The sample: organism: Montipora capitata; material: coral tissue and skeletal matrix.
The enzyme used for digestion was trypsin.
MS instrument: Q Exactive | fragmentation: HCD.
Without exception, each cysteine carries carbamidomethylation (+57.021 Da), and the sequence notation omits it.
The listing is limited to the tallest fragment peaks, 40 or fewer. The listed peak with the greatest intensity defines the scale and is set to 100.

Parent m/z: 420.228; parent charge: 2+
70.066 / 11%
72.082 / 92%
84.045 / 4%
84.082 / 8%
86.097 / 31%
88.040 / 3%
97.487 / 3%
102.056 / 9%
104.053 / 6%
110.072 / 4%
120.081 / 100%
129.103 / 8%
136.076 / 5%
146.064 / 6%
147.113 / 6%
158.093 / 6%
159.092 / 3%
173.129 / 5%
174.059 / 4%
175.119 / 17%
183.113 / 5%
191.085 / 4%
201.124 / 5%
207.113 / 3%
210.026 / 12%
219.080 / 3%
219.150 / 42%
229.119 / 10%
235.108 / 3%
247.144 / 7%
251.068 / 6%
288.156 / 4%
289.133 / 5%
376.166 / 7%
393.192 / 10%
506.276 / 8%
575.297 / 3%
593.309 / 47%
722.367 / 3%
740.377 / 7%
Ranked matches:
* VFSLSMR: 99%
Monoisotopic mass: 838.4371 Da
Explained intensity: 81%
Bonds covered: 5 of 6
Observed mass: 838.441 Da
Residues the ladder does not order: S5-M6
Peaks accounted for: 72.08 is imm. V, 86.10 is imm. L/I, 104.05 is imm. M, 120.08 is imm. F, 158.09 is y_1-NH3+, 173.13 is int. SL-CO, 175.12 is y_1+, 183.11 is int. SL-H2O, 191.09 is int. SM-CO, 201.12 is int. SL, 207.11 is int. FS-CO, 219.08 is int. SM, 219.15 is a_2+, 235.11 is int. FS, 247.14 is b_2+, 288.16 is y_5-H2O++, 289.13 is y_2-NH3+, 376.17 is y_3-NH3+, 393.19 is y_3+, 506.28 is y_4+, 575.30 is y_5-H2O+, 593.31 is y_5+, 722.37 is y_6-H2O+, 740.38 is y_6+